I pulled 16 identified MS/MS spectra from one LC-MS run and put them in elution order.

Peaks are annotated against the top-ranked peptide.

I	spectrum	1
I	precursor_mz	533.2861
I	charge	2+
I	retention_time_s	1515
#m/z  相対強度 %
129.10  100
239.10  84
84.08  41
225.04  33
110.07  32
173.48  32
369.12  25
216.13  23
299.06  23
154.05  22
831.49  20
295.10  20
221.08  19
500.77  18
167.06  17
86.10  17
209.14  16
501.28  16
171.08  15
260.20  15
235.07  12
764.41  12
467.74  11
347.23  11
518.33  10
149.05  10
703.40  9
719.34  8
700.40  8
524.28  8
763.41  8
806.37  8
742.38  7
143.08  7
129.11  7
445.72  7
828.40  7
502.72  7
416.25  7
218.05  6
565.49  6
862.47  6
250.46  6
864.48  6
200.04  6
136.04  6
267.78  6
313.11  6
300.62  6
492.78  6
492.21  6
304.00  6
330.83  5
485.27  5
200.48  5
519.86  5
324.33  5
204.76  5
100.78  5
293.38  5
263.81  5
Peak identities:
260.20  y2+ +KL
347.23  y3+ +S
703.40  y6+ +ENI
831.49  y7+ +K
416.25  y7++
235.07  b2+ +SM[Oxidation]
492.21  b4+ +KE
719.34  b6+ +NI
806.37  b7+ +S
467.74  b8++ +K
171.08  b2-CH4SO+
742.38  b7-CH4SO+
501.28  precursor-CH4SO++
524.28  precursor-H2O++
84.08  immonium K-NH3
86.10  immonium L/I
Putative IDs:
1) SM[Oxidation]KENISKL	very likely
PTMs: oxidation on M2; Share of listed intensity explained: 24%

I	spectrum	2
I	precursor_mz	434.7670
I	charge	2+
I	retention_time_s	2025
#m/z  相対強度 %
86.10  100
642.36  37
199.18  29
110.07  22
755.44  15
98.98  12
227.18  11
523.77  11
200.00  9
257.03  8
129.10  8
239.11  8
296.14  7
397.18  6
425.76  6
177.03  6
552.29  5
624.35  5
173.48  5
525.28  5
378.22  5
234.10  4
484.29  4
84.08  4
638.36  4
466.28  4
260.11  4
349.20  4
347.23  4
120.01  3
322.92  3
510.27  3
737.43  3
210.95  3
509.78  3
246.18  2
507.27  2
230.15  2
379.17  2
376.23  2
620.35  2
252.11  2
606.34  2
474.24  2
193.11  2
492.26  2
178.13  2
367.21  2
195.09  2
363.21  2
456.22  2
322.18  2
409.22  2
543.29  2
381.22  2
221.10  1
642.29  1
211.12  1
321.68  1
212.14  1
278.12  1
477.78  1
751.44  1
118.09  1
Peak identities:
118.09  y1+ +V
246.18  y2+ +K
347.23  y3+ +T
484.29  y4+ +H
642.36  y6+ +GT
321.68  y6++
755.44  y7+ +L
378.22  y7++
227.18  b2+ +IL
751.44  b7+
376.23  b7++
466.28  y4-H2O+
624.35  y6-H2O+
737.43  y7-H2O+
199.18  a2+
425.76  precursor-H2O++
211.12  int. TH-CO
212.14  int. TK-H2O
221.10  int. TH-H2O
230.15  int. TK
239.11  int. TH
278.12  int. GTH-H2O
296.14  int. GTH
349.20  int. HTK-H2O
367.21  int. HTK
397.18  int. GTHT
409.22  int. LGTH
84.08  immonium K-NH3
86.10  immonium L/I
110.07  immonium H
Putative IDs:
1) ILGTHTKV	near certain
PTMs: none; Share of listed intensity explained: 70%

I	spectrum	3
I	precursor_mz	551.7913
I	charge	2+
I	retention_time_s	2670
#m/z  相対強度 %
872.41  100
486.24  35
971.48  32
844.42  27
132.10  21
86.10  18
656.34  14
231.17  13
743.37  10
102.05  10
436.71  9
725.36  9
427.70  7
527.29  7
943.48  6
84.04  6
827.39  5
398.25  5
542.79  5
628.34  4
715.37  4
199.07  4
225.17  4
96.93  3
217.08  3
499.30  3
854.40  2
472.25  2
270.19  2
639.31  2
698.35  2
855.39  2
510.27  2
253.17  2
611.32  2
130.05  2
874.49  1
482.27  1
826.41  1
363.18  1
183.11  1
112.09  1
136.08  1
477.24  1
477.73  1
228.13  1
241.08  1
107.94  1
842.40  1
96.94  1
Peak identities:
132.10  y1+ +L
231.17  y2+ +V
270.19  b2+ +RL
398.25  b3+ +Q
527.29  b4+ +E
656.34  b5+ +E
743.37  b6+ +S
872.41  b7+ +E
436.71  b7++
971.48  b8+ +V
486.24  b8++
253.17  b2-NH3+
510.27  b4-NH3+
639.31  b5-NH3+
725.36  b6-H2O+
363.18  b6-H2O++
854.40  b7-H2O+
855.39  b7-NH3+
427.70  b7-H2O++
477.24  b8-H2O++
477.73  b8-NH3++
499.30  a4+
628.34  a5+
715.37  a6+
844.42  a7+
943.48  a8+
542.79  precursor-H2O++
199.07  int. ES-H2O
217.08  int. ES
84.04  immonium E-H2O
86.10  immonium L/I
102.05  immonium E
112.09  immonium R-NH3
Putative IDs:
1) RLQEESEVL	near certain
PTMs: none; Share of listed intensity explained: 92%

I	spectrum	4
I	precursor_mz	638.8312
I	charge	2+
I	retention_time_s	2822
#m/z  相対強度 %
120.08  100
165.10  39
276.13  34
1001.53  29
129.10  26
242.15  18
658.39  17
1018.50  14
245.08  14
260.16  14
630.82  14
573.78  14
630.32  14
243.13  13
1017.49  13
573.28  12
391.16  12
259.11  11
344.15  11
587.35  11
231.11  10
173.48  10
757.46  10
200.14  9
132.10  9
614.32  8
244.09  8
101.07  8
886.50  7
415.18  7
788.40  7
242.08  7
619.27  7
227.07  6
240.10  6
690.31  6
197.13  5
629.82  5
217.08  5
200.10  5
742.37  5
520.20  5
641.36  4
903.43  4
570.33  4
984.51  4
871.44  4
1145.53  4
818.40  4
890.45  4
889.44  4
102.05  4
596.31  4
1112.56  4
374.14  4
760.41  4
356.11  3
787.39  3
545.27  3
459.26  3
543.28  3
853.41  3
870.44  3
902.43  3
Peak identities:
132.10  y1+ +L
260.16  y2+ +Q
459.26  y4+ +AQ
587.35  y5+ +K
658.39  y6+ +A
757.46  y7+ +V
886.50  y8+ +E
1001.53  y9+ +D
276.13  b2+ +FQ
391.16  b3+ +D
520.20  b4+ +E
619.27  b5+ +V
690.31  b6+ +A
818.40  b7+ +K
889.44  b8+ +A
242.15  y2-H2O+
243.13  y2-NH3+
570.33  y5-NH3+
641.36  y6-NH3+
1112.56  y10-NH3+
259.11  b2-NH3+
374.14  b3-NH3+
871.44  b8-H2O+
629.82  precursor-H2O++
630.32  precursor-NH3++
200.10  int. AQ
200.14  int. AK
217.08  int. DE-CO
227.07  int. DE-H2O
244.09  int. QD
245.08  int. DE
344.15  int. DEV
415.18  int. DEVA
101.07  immonium Q
102.05  immonium E
120.08  immonium F
630.82  precursor-NH3++ iso1
890.45  b8+ iso1
Putative IDs:
1) FQDEVAKAQQL	near certain
PTMs: none; Share of listed intensity explained: 67%

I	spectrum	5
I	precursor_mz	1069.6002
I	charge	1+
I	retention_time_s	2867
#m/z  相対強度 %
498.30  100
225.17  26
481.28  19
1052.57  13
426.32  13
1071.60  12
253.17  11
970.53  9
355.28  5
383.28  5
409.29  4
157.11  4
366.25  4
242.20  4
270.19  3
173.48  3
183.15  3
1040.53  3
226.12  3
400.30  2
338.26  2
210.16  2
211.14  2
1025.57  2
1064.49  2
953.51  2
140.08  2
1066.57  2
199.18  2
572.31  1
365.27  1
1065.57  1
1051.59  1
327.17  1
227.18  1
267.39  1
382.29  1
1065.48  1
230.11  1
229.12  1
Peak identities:
572.31  y5+
270.19  b2+ +RL
383.28  b3+ +I
498.30  b4+ +D
481.28  b4-NH3+
242.20  a2+
355.28  a3+
1051.59  precursor-H2O+
1052.57  precursor-NH3+
199.18  int. LI-CO
226.12  int. PQ
227.18  int. LI
229.12  int. ID
230.11  int. QT
327.17  int. PQT
Putative IDs:
1) RLIDPQTQV	very likely
PTMs: none; Share of listed intensity explained: 58%

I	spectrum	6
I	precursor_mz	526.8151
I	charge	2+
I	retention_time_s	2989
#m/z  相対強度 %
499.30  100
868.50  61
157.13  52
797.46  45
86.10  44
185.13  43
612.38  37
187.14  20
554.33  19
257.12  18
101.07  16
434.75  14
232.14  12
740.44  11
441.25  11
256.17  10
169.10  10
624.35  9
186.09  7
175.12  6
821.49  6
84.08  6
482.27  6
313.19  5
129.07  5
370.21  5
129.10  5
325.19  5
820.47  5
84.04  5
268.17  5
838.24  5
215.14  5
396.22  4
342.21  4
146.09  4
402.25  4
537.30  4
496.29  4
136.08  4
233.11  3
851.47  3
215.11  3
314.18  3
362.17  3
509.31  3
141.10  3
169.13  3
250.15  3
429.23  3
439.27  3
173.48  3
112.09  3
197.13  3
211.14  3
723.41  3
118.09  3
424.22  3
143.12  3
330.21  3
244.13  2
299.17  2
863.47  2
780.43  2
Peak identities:
175.12  y1+ +R
232.14  y2+ +G
402.25  y4+ +AV
499.30  y5+ +P
250.15  y5++
612.38  y6+ +L
740.44  y7+ +Q
797.46  y8+ +G
868.50  y9+ +A
434.75  y9++
185.13  b2+ +AL
256.17  b3+ +A
313.19  b4+ +G
441.25  b5+ +Q
554.33  b6+ +L
821.49  b9+ +PAV
215.11  y2-NH3+
314.18  y3-NH3+
482.27  y5-NH3+
723.41  y7-NH3+
780.43  y8-NH3+
851.47  y9-NH3+
424.22  b5-NH3+
537.30  b6-NH3+
157.13  a2+
129.07  int. AG
141.10  int. PA-CO
169.10  int. PA
186.09  int. GQ
211.14  int. LP
257.12  int. AGQ
268.17  int. PAV
299.17  int. GQL
325.19  int. PAVG
370.21  int. LAGQ
396.22  int. GQLP
84.04  immonium Q-NH3
86.10  immonium L/I
101.07  immonium Q
112.09  immonium R-NH3
Putative IDs:
1) ALAGQLPAVGR	near certain
PTMs: none; Share of listed intensity explained: 85%

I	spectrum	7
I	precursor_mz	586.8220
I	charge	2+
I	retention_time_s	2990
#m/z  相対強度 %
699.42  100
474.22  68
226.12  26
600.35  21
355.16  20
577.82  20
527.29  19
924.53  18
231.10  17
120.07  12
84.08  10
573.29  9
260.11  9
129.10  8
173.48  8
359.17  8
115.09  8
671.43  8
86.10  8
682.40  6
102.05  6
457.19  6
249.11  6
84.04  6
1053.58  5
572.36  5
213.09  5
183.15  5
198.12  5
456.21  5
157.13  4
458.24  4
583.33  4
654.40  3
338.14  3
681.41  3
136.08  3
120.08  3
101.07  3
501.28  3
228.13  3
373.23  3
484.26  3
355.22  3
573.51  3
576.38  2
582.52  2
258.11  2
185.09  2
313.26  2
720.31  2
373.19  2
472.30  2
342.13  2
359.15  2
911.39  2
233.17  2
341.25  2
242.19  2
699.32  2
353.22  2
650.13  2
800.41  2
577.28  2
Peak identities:
120.07  y1+ +T
249.11  y2+ +E
474.22  y4+ +PQ
573.29  y5+ +V
800.41  y7+ +QV
242.19  b2+ +KL
373.23  b3+ +M
501.28  b4+ +Q
600.35  b5+ +V
699.42  b6+ +V
924.53  b8+ +PQ
1053.58  b9+ +E
527.29  b9++
102.05  y1-H2O+
231.10  y2-H2O+
359.15  y3-H2O+
456.21  y4-H2O+
457.19  y4-NH3+
355.22  b3-H2O+
484.26  b4-NH3+
583.33  b5-NH3+
681.41  b6-H2O+
682.40  b6-NH3+
572.36  a5+
671.43  a6+
577.82  precursor-H2O++
198.12  int. PQ-CO
226.12  int. PQ
228.13  int. QV
258.11  int. QE
260.11  int. MQ
355.16  int. PQE
359.17  int. MQV
373.19  int. LMQ
458.24  int. MQVV
84.04  immonium E-H2O
84.08  immonium K-NH3
86.10  immonium L/I
101.07  immonium Q
Putative IDs:
1) KLMQVVPQET	near certain
PTMs: none; Share of listed intensity explained: 85%

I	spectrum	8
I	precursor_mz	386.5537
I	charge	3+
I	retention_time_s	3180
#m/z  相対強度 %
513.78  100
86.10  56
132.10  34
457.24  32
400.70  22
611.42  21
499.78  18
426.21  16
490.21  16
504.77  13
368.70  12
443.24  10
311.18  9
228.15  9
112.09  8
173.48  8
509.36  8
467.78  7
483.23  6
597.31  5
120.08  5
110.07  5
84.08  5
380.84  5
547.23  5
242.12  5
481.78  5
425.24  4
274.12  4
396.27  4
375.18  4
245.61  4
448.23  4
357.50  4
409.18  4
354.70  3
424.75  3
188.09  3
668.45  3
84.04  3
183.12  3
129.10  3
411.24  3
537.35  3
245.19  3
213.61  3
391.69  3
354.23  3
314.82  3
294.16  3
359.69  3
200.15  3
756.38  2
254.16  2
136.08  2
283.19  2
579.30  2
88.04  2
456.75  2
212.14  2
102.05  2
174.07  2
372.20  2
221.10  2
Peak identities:
132.10  y1+ +L
245.19  y2+ +L
611.42  y5+ +PRL
668.45  y6+ +G
228.15  b2+ +RA
375.18  b3+ +M[Oxidation]
188.09  b3++
490.21  b4+ +D
245.61  b4++
547.23  b5+ +G
274.12  b5++
400.70  b7++ +PR
457.24  b8++ +L
513.78  b9++ +L
311.18  b3-CH4SO+
426.21  b4-CH4SO+
483.23  b5-CH4SO+
391.69  b7-H2O++
448.23  b8-H2O++
504.77  b9-H2O++
200.15  a2+
254.16  int. PR
86.10  immonium L/I
88.04  immonium D
112.09  immonium R-NH3
Putative IDs:
1) RAM[Oxidation]DGPRLLL	near certain
PTMs: oxidation on M3; Share of listed intensity explained: 69%

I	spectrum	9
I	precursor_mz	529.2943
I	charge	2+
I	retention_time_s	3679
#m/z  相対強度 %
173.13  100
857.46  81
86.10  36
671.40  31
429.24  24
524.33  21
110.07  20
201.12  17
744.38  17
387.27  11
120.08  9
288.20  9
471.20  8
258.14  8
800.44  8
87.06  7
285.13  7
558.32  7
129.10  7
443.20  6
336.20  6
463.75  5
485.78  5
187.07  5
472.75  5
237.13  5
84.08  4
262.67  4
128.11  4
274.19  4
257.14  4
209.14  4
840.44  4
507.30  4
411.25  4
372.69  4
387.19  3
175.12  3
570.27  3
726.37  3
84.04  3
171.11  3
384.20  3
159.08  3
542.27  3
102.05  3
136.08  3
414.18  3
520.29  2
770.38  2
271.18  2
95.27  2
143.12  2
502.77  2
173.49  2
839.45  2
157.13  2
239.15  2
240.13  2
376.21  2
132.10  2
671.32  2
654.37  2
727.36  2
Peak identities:
132.10  y1+ +L
288.20  y2+ +R
387.27  y3+ +V
524.33  y4+ +H
262.67  y4++
671.40  y5+ +F
336.20  y5++
800.44  y6+ +E
857.46  y7+ +G
429.24  y7++
485.78  y8++ +L
201.12  b2+ +SL
258.14  b3+ +G
387.19  b4+ +E
671.32  b6+ +FH
770.38  b7+ +V
463.75  b8++ +R
271.18  y2-NH3+
507.30  y4-NH3+
654.37  y5-NH3+
839.45  y7-H2O+
840.44  y7-NH3+
240.13  b3-H2O+
173.13  a2+
520.29  precursor-H2O++
143.12  int. LG-CO
159.08  int. GE-CO
171.11  int. LG
187.07  int. GE
209.14  int. HV-CO
237.13  int. HV
257.14  int. FH-CO
285.13  int. FH
384.20  int. FHV
414.18  int. EFH
471.20  int. GEFH
84.04  immonium E-H2O
86.10  immonium L/I
102.05  immonium E
110.07  immonium H
120.08  immonium F
Putative IDs:
1) SLGEFHVRL	near certain
PTMs: none; Share of listed intensity explained: 83%

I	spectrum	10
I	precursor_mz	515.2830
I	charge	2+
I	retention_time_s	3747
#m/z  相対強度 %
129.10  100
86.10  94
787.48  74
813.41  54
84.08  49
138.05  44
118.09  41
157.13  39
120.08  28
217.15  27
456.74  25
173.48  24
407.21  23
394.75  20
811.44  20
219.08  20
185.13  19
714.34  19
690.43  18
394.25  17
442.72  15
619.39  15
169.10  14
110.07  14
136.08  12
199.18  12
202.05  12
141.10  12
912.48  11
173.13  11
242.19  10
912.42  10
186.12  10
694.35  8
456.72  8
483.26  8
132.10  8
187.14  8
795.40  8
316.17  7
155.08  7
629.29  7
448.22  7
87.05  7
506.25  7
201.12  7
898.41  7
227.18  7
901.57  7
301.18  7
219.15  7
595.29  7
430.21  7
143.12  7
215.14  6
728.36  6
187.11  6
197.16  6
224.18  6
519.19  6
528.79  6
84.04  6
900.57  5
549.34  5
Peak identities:
118.09  y1+ +V
217.15  y2+ +V
185.13  b2+ +AI
714.34  b8+
813.41  b9+ +V
912.48  b10+ +V
795.40  b9-H2O+
157.13  a2+
86.10  immonium L/I
87.05  immonium N
Putative IDs:
1) AIADTGANVVV	very likely
PTMs: none; Share of listed intensity explained: 28%

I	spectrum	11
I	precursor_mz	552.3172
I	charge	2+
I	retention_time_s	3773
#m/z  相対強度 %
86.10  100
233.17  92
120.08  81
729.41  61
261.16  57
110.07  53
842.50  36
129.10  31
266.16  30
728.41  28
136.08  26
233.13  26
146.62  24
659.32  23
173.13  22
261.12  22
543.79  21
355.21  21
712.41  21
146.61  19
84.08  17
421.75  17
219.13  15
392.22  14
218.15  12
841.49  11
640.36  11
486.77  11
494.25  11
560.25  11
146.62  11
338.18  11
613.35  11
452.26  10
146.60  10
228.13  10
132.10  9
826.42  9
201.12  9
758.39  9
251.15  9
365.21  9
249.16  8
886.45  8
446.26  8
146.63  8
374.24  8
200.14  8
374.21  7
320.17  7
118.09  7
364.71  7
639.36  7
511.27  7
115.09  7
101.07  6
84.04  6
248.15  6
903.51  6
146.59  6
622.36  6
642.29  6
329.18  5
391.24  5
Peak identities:
132.10  y1+ +L
392.22  y3+ +PY
903.51  y7+
452.26  y7++
201.12  b2+ +SI
338.18  b3+ +H
613.35  b5+ +KF
712.41  b6+ +V
486.77  b8++ +PY
374.21  y3-H2O+
320.17  b3-H2O+
173.13  a2+
84.08  immonium K-NH3
86.10  immonium L/I
110.07  immonium H
120.08  immonium F
136.08  immonium Y
Putative IDs:
1) SIHKFVPYL	near certain
PTMs: none; Share of listed intensity explained: 35%
Probable co-eluting peptide: NLM[Oxidation]NAVVQTV/2 at m/z 552.79, with y1+ 118.09, y2+ 219.13, b2+ 228.13, y4+ 446.26, b5+ 560.25, b6+ 659.32, b7+ 758.39, b8+ 886.45

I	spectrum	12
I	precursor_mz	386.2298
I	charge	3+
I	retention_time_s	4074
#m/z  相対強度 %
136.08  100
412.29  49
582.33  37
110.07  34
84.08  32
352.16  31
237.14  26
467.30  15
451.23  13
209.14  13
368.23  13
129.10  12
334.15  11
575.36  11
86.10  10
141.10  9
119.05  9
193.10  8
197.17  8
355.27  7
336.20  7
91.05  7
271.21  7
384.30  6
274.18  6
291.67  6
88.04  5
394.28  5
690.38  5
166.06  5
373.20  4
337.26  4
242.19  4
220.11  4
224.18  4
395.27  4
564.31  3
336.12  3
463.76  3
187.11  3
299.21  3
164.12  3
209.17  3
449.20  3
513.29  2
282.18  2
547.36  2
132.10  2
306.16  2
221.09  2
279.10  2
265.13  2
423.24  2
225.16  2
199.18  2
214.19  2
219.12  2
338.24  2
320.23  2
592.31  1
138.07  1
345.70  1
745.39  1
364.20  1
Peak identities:
132.10  y1+ +L
368.23  y3+ +HV
467.30  y4+ +V
582.33  y5+ +D
291.67  y5++
745.39  y6+ +Y
373.20  y6++
242.19  b2+ +KL
355.27  b3+ +L
412.29  b4+ +G
575.36  b5+ +Y
690.38  b6+ +D
345.70  b6++
463.76  b8++ +VH
513.29  b9++ +V
564.31  y5-H2O+
364.20  y6-H2O++
224.18  b2-H2O+
225.16  b2-NH3+
337.26  b3-H2O+
338.24  b3-NH3+
394.28  b4-H2O+
395.27  b4-NH3+
214.19  a2+
384.30  a4+
547.36  a5+
193.10  int. GY-CO
209.14  int. VH-CO
221.09  int. GY
237.14  int. VH
279.10  int. YD
336.12  int. GYD
336.20  int. VHV
352.16  int. DVH
449.20  int. LGYD
451.23  int. DVHV
84.08  immonium K-NH3
86.10  immonium L/I
88.04  immonium D
110.07  immonium H
136.08  immonium Y
Putative IDs:
1) KLLGYDVHVL	near certain
PTMs: none; Share of listed intensity explained: 82%

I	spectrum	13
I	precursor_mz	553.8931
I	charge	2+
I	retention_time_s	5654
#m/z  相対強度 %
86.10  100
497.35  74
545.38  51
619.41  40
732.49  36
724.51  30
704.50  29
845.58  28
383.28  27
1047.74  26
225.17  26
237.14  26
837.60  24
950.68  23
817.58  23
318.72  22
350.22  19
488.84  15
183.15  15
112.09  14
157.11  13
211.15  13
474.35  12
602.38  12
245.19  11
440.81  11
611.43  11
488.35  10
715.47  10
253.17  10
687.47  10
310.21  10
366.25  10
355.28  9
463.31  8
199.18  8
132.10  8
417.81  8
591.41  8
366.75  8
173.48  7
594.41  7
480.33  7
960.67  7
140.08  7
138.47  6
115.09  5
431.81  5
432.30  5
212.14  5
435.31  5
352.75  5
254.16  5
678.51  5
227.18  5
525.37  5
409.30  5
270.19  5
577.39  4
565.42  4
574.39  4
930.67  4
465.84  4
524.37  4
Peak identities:
132.10  y1+ +L
245.19  y2+ +L
724.51  y6+
837.60  y7+ +L
950.68  y8+ +L
270.19  b2+ +RL
383.28  b3+ +L
480.33  b4+ +P
318.72  b5++ +R
431.81  b7++ +LL
488.35  b8++ +L
227.18  y2-H2O+
253.17  b2-NH3+
366.25  b3-NH3+
463.31  b4-NH3+
619.41  b5-NH3+
310.21  b5-NH3++
732.49  b6-NH3+
366.75  b6-NH3++
845.58  b7-NH3+
355.28  a3+
545.38  precursor-NH3++
183.15  int. LP-CO
211.15  int. LP
254.16  int. PR
86.10  immonium L/I
112.09  immonium R-NH3
Putative IDs:
1) RLLPRLLLL	near certain
PTMs: none; Share of listed intensity explained: 55%

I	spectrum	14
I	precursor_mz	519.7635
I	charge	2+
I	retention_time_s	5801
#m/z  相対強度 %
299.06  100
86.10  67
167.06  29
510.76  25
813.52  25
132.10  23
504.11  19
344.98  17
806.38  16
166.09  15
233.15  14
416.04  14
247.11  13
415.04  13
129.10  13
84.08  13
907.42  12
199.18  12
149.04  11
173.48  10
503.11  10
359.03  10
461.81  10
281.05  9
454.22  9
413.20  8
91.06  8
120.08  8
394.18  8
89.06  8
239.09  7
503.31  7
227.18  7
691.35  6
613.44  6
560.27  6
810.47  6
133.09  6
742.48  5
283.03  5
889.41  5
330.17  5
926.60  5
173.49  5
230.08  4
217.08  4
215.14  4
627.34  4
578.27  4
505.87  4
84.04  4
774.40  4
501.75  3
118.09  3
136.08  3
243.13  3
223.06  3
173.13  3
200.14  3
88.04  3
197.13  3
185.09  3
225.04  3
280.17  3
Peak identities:
132.10  y1+ +L
233.15  y2+ +T
247.11  b2+ +VM[Oxidation]
394.18  b3+ +F
578.27  b5+ +PS
691.35  b6+ +L
806.38  b7+ +D
907.42  b8+ +T
215.14  y2-H2O+
330.17  y3-H2O+
627.34  y6-H2O+
774.40  y7-H2O+
889.41  b8-H2O+
510.76  precursor-H2O++
413.20  int. PSLD
86.10  immonium L/I
88.04  immonium D
120.08  immonium F
Putative IDs:
1) VM[Oxidation]FPSLDTL	near certain
PTMs: oxidation on M2; Share of listed intensity explained: 33%
Probable co-eluting peptide: ILAELLLRV/2 at m/z 520.35, with y1+ 118.09, b2+ 227.18, y5+ 613.44, y6+ 742.48, y7+ 813.52, y8+ 926.60

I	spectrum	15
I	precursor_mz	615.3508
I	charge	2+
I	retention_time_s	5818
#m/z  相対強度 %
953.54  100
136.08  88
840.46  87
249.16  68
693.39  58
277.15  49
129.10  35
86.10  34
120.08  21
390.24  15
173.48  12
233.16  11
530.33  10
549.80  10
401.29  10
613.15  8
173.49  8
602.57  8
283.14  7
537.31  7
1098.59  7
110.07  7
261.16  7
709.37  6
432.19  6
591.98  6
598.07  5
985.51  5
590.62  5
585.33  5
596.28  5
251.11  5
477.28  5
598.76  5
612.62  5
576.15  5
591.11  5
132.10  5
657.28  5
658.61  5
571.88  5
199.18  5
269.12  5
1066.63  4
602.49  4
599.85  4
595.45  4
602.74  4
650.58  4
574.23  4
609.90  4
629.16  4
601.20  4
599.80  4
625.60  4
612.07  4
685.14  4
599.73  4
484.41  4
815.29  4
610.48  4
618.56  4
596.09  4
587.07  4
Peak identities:
132.10  y1+ +L
401.29  y3+ +RI
530.33  y4+ +E
693.39  y5+ +Y
840.46  y6+ +F
953.54  y7+ +L
477.28  y7++
1066.63  y8+ +L
277.15  b2+ +YL
390.24  b3+ +L
537.31  b4+ +F
985.51  b7+ +YER
1098.59  b8+ +I
549.80  b8++
249.16  a2+
233.16  int. LF-CO
261.16  int. LF
596.28  int. FYER
86.10  immonium L/I
120.08  immonium F
136.08  immonium Y
Putative IDs:
1) YLLFYERIL	near certain
PTMs: none; Share of listed intensity explained: 71%

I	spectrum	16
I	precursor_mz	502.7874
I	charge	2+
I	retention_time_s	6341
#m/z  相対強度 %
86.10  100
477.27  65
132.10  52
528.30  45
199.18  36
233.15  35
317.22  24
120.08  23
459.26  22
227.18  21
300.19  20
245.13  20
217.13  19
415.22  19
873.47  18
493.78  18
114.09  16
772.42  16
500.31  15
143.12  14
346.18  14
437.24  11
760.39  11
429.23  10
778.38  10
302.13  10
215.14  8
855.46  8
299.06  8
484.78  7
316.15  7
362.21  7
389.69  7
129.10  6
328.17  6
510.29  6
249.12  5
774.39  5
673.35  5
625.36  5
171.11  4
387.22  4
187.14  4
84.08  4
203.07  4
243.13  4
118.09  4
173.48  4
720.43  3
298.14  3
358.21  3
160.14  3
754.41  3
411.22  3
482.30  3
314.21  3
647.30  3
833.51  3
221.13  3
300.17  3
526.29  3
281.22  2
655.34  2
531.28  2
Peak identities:
132.10  y1+ +L
233.15  y2+ +T
477.27  y4+ +PF
227.18  b2+ +LL
314.21  b3+ +S
429.23  b4+ +D
528.30  b5+ +V
625.36  b6+ +P
772.42  b7+ +F
873.47  b8+ +T
114.09  y1-H2O+
215.14  y2-H2O+
362.21  y3-H2O+
459.26  y4-H2O+
673.35  y6-H2O+
760.39  y7-H2O+
411.22  b4-H2O+
510.29  b5-H2O+
754.41  b7-H2O+
855.46  b8-H2O+
199.18  a2+
500.31  a5+
493.78  precursor-H2O++
203.07  int. SD
217.13  int. PF-CO
221.13  int. FT-CO
245.13  int. PF
249.12  int. FT
298.14  int. LSD-H2O
302.13  int. SDV
316.15  int. LSD
328.17  int. PFT-H2O
346.18  int. PFT
415.22  int. LSDV
86.10  immonium L/I
120.08  immonium F
Putative IDs:
1) LLSDVPFTL	near certain
PTMs: none; Share of listed intensity explained: 79%

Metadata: The biological source of the sample is Homo sapiens. The study characterises the HLA class I immunopeptidome of an Ewing sarcoma cell line expressing HLA-A*02:01 to find presented epitopes of the tumour-associated antigen LOXHD1. Cells were analysed before and after interferon gamma exposure, and the eluted peptides were fractionated into pools before LC-MS. Conditions of this sample: run type: fraction series; strain: SK-N-MC expressing HLA-A*02:01; material: cells; health: Ewing sarcoma; treatment: interferon gamma; dose: 100 IU/mL; time: 24 h; extract: HLA class I peptides (bb7.2 immunoprecipitation); fraction: 5. Prep note: protease digestion skipped. Note that the data were acquired on Orbitrap Fusion with HCD fragmentation.